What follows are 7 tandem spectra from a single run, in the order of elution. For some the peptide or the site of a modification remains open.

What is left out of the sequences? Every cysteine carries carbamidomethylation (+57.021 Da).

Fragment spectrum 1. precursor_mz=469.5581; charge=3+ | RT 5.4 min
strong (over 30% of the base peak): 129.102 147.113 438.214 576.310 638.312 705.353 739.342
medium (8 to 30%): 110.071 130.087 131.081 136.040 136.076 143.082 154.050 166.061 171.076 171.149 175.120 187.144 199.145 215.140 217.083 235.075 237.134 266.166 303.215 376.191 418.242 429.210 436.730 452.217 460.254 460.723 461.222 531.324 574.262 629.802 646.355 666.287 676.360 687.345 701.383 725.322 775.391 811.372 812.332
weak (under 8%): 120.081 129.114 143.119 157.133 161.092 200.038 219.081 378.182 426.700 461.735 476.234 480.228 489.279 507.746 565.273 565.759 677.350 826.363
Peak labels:
147.113: y(1)
303.215: y(2)
418.242: y(3)
531.324: y(4)
266.166: y(4)++
646.355: y(5)
775.391: y(6)
574.262: y(9)++
638.312: y(10)++
129.102: y(1)-H2O
130.087: y(1)-NH3
507.746: y(8)-H2O++
565.759: y(9)-NH3++
629.802: y(10)-NH3++
129.114: Imm-R
Putative IDs:
#1 MKDEQEDIDRK, 99%

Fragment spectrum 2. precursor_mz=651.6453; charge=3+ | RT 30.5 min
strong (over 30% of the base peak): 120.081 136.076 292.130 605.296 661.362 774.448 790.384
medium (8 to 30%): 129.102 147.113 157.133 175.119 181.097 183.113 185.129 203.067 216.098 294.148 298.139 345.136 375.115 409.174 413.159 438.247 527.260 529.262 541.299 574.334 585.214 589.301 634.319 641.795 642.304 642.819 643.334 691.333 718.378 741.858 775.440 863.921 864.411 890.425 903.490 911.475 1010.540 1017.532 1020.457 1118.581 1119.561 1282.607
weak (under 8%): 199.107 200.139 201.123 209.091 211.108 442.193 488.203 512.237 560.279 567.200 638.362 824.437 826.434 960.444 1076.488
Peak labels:
175.119: y(1)
1020.457: y(8)
641.795: y(10)++
691.333: y(11)++
741.858: y(12)++
790.384: y(13)++
527.260: y(13)+++
863.921: y(14)++
209.091: b(2)-H2O
199.107: a(2)
120.081: Imm-F
136.076: Imm-Y
Putative IDs:
#1 EPFPTVYVDSQKEEER, 90%
Likely interfering peptide: ALTNEISSLQAR (2+), giving b(2) 185.129, b(5) 529.262, y(5) 574.334, y(6) 661.362, y(7) 774.448, y(8) 903.490, y(9) 1017.532, y(10) 1118.581

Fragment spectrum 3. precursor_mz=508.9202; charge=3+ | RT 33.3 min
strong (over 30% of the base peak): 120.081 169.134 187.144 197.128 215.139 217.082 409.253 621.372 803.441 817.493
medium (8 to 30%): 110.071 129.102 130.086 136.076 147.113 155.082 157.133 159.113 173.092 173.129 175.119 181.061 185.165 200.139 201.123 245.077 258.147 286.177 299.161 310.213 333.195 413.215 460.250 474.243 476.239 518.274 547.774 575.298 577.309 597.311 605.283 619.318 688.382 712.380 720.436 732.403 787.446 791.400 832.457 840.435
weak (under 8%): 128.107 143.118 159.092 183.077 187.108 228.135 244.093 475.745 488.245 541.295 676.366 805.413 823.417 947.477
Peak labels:
147.113: y(1)
413.215: y(3)
712.380: y(5)
840.435: y(6)
541.295: y(8)++
129.102: y(1)-H2O
130.086: y(1)-NH3
258.147: y(2)-H2O
823.417: y(6)-NH3
475.745: y(7)-H2O++
476.239: y(7)-NH3++
183.077: b(2)-H2O
173.092: a(2)
110.071: Imm-H
159.092: Imm-W
Putative IDs:
#1 EANELQQWIHEK, 90%
Likely interfering peptide: TLALTGQWK (2+), giving b(2) 215.139, b(3) 286.177, y(2) 333.195, y(4) 518.274, y(5) 619.318, y(6) 732.403, y(7) 803.441

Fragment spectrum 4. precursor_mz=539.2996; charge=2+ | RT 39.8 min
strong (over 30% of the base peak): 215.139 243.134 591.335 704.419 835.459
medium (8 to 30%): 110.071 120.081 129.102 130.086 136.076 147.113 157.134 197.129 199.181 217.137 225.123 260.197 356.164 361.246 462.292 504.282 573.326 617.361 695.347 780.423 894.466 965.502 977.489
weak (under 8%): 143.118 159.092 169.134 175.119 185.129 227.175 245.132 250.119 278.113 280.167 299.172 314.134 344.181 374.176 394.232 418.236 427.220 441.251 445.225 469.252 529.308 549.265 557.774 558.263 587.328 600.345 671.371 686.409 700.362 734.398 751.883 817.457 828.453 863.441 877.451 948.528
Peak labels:
147.113: y(1)
260.197: y(2)
361.246: y(3)
462.292: y(4)
591.335: y(5)
704.419: y(6)
835.459: y(7)
418.236: y(7)++
243.134: b(2)
374.176: b(3)
129.102: y(1)-H2O
130.086: y(1)-NH3
573.326: y(5)-H2O
686.409: y(6)-H2O
817.457: y(7)-H2O
225.123: b(2)-H2O
356.164: b(3)-H2O
469.252: b(4)-H2O
215.139: a(2)
217.137: int LM-CO
245.132: int LM
344.181: int LET
Putative IDs:
#1 ELMLETTLK, 99%
Likely interfering peptide: LANYLETVR (2+), giving y(1) 175.119, b(2) 185.129, b(3) 299.172, y(4) 504.282, y(5) 617.361, y(6) 780.423, y(7) 894.466, y(8) 965.502

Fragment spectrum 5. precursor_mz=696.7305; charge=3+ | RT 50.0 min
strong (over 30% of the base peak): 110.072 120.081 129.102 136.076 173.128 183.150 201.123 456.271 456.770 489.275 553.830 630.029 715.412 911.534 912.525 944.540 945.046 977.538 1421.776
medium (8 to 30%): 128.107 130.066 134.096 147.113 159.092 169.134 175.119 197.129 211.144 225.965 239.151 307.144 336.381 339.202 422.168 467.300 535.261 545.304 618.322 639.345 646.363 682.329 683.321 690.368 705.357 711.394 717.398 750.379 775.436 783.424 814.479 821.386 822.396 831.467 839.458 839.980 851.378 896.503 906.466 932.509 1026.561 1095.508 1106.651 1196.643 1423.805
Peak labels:
175.119: y(1)
545.304: y(4)
715.412: y(6)
814.479: y(7)
911.534: y(8)
456.271: y(8)++
1026.561: y(9)
1421.776: y(13)
711.394: y(13)++
775.436: y(14)++
839.458: y(15)++
944.540: y(17)++
630.029: y(17)+++
201.123: b(2)
932.509: b(9)-NH3
173.128: a(2)
339.202: int PIQ
467.300: int PIQK
456.770: y(8)++ isotope
945.046: y(17)++ isotope
Putative IDs:
#1 VTPIQKPQGLDPVGILQER, 99%

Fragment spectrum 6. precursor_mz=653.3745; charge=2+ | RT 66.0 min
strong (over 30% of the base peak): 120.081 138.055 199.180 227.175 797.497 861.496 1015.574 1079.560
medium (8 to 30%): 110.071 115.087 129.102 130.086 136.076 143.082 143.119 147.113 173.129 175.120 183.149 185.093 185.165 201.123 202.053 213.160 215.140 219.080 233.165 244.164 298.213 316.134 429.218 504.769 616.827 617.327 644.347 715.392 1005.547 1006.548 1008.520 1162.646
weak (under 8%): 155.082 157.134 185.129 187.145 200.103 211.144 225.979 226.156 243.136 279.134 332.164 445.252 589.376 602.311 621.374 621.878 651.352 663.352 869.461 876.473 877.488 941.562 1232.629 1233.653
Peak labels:
147.113: y(1)
651.352: y(5)
861.496: y(7)
504.769: y(8)++
1079.560: y(9)
227.175: b(2)
298.213: b(3)
445.252: b(4)
129.102: y(1)-H2O
130.086: y(1)-NH3
797.497: y(7)-CH4SO
1015.574: y(9)-CH4SO
869.461: b(8)-CH4SO
199.180: a(2)
621.374: prec-CH4SO++
316.134: int AM[+15.9949]P
332.164: int IAM[+15.9949]
429.218: int IAM[+15.9949]P
715.392: int PLMM[+15.9949]LI
621.878: prec-CH4SO++ isotope
Putative IDs:
#1 IIAM[+15.9949]PLMM[+15.9949]LIK, 55%
#2 IIAM[+15.9949]PLM[+15.9949]MLIK, 40%
The fragments leave the site open.

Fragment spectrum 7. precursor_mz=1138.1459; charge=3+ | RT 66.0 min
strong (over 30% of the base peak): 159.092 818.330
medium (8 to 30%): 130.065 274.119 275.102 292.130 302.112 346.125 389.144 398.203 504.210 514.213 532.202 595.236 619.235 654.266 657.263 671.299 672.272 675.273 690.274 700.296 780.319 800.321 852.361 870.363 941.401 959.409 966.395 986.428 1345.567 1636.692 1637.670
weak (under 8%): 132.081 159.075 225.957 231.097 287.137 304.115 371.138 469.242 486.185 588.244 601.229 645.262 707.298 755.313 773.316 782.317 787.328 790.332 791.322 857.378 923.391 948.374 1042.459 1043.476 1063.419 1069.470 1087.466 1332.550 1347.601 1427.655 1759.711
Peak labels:
292.130: y(2)
595.236: y(5)
780.319: y(8)
966.395: y(9)
1636.692: y(16)
231.097: b(2)
346.125: b(3)
532.202: b(4)
619.235: b(5)
690.274: b(6)
818.330: b(7)
986.428: b(9)
1087.466: b(10)
274.119: y(2)-H2O
389.144: y(3)-H2O
948.374: y(9)-H2O
1063.419: y(10)-H2O
601.229: b(5)-H2O
672.272: b(6)-H2O
800.321: b(7)-H2O
1069.470: b(10)-H2O
1759.711: b(16)-NH3
504.210: a(4)
790.332: a(7)
159.075: int SA
287.137: int SAQ
302.112: int DW
304.115: int TSD
398.203: int QPAT
469.242: int PTAQA
514.213: int PATED
700.296: int PATEDW
159.092: Imm-W
Putative IDs:
#1 TEDWSAQPATEDWSTAPTAQASDWGGATSDWS, 90%

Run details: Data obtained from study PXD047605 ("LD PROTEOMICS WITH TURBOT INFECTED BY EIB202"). Species of origin: Scophthalmus maximus. Recorded for this sample: material: liver lipid droplets; time: 48 hours post-injection; treatment: PBS injection (control). The digestion used trypsin. Recorded with HCD fragmentation (instrument: Q Exactive HF).